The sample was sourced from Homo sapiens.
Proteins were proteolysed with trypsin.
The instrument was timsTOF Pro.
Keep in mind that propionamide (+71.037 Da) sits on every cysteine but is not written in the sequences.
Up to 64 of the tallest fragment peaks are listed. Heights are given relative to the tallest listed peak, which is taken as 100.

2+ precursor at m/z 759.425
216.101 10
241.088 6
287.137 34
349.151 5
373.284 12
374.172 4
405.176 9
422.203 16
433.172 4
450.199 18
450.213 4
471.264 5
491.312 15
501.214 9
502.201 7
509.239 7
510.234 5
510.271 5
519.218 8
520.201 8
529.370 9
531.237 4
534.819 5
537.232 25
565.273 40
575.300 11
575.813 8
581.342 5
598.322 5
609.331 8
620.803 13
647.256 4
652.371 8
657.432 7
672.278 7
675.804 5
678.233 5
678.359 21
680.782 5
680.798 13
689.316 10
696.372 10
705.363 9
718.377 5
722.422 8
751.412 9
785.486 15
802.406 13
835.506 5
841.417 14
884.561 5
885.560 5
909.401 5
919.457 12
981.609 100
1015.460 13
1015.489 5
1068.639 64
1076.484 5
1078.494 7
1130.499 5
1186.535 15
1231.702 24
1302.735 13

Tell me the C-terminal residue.
Lysine, symbol K.

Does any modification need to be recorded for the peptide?
No modification to report.

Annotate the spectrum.
y3 373.284
y5 529.370
y6 657.432
y7 785.486
y8 884.561
y9 981.609
y9^2 491.312
y10 1068.639
y10^2 534.819
y11 1231.702
y12 1302.735
b2 216.101
b3 287.137
b4 450.199
b5 537.232
b4-NH3 433.172
b5-H2O 519.218
b5-NH3 520.201
a4 422.203
a5 509.239
internal NAY 349.151
internal PVQQG 510.271
y8 M+1 885.560

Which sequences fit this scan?
TNAYSPVQQGVIIK - 0.99

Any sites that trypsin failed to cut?
None present.